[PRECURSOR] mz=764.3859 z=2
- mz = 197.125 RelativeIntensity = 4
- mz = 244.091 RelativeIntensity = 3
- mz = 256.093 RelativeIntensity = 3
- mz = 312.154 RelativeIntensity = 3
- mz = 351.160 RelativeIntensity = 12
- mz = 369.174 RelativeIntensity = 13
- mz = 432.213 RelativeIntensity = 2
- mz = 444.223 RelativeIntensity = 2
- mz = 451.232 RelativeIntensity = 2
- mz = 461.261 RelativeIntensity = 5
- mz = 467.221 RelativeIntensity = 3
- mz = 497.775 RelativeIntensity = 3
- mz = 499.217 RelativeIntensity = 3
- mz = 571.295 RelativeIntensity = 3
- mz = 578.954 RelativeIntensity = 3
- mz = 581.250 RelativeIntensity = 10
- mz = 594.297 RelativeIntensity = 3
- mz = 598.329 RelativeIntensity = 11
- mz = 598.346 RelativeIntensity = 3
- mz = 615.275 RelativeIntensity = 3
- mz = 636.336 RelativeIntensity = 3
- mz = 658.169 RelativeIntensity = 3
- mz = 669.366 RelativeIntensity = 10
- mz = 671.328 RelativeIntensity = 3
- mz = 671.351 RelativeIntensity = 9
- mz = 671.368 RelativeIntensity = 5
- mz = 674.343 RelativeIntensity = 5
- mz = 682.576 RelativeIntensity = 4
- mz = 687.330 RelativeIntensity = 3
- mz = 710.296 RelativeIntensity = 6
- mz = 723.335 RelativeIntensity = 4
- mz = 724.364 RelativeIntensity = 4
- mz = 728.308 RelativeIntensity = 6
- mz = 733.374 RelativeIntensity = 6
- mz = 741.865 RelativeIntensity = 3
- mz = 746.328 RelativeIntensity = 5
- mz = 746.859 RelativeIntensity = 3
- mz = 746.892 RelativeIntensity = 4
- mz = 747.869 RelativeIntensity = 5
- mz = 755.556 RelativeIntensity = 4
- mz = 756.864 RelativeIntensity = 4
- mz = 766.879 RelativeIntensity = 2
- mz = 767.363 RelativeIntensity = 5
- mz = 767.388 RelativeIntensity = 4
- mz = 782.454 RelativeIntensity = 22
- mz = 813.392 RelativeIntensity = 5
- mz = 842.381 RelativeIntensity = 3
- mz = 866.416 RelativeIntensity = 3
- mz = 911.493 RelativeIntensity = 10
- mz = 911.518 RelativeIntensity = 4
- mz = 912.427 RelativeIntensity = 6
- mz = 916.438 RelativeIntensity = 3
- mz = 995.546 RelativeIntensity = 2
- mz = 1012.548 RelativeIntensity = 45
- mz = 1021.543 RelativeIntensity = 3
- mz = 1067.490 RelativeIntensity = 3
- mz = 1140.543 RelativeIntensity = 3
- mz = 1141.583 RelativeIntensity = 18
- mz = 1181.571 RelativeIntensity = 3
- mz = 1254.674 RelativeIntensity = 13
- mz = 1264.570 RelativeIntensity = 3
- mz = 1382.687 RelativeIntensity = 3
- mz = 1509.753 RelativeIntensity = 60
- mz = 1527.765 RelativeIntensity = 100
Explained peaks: prec = 1527.765 | y9 = 1012.548 | y7 = 782.454 | y10 = 1141.583 | y11 = 1254.674 | b3-H2O = 369.174 | y5 = 598.329 | y6 = 669.366 | y8 = 911.493 | y12^2+ = 671.351 | b6-H2O = 728.308 | b8-H2O = 912.427 | b6 = 746.328 | y9-H2O^2+ = 497.775 | y10^2+ = 571.295 | b9 = 1067.490 | b2-H2O = 256.093 | b11-H2O = 1264.570 | EIAH internal = 451.232
Candidates:
1. [Carbamidomethyl]-ESLETEIAHSQVK (confidence 75%)
2. E[Carbamidomethyl]SLETEIAHSQVK (confidence 15%)
Protein's organism: Mus musculus

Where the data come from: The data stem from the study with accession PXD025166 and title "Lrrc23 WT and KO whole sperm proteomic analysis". Sample organism: Mus musculus. The sample: material: sperm; genotype: wild type; extract: urea lysate, trypsin digest. Proteolytic enzyme: trypsin. Run on timsTOF Pro.